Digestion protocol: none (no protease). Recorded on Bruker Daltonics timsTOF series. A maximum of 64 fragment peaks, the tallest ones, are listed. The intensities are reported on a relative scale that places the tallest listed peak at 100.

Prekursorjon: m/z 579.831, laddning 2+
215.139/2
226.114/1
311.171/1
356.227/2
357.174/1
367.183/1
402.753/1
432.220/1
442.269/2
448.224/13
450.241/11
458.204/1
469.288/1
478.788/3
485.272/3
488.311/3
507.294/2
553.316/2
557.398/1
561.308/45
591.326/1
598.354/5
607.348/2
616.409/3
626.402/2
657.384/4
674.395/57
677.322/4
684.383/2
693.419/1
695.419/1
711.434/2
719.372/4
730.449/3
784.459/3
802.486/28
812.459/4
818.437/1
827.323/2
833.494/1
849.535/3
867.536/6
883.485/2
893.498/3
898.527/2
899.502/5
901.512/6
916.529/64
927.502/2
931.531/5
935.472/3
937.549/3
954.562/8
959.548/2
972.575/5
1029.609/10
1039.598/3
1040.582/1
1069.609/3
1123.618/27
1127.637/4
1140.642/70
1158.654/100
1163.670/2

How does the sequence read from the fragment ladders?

Taking the precursor at m/z 579.831 with its charge of 2+, we get a neutral mass of 1157.647 Da.

Starting from water plus a proton (19.018), the y series reads from the C-terminus:
y(n) 448.224: +429.206 = an open gap
y(n) 561.308: +113.084 = L/I
y(n) 674.395: +113.087 = L/I
y(n) 802.486: +128.091 = K
y(n) 916.529: +114.043 = N
y(n) 1029.609: +113.080 = L/I
Remaining mass between the last y ion and MH+: 129.05 = E

Series: b; read from: N-terminus; start: a proton (1.007):
b(n) 357.174: +356.167 = an open gap
b(n) 485.272: +128.098 = K
b(n) 598.354: +113.082 = L/I
b(n) 711.434: +113.080 = L/I
b(n) 867.536: +156.102 = R
b(n) 954.562: +87.026 = S
Beyond the last b ion, up to the whole peptide (MH+, less water): 186.08 = W

The matched peptide is ELNKILRSW, calculated mass 1157.656 Da. These steps cannot tell L from I.

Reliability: 0.99
Fragment ions:
- 215.139: a2
- 356.227: b6(2+)
- 357.174: b3
- 448.224: y3
- 485.272: b4
- 561.308: y4
- 598.354: b5
- 674.395: y5
- 693.419: b6-H2O
- 711.434: b6
- 802.486: y6
- 849.535: b7-H2O
- 867.536: b7
- 898.527: y7-H2O
- 899.502: y7-NH3
- 916.529: y7
- 937.549: b8-NH3
- 954.562: b8
- 1029.609: y8
- 1158.654: precursor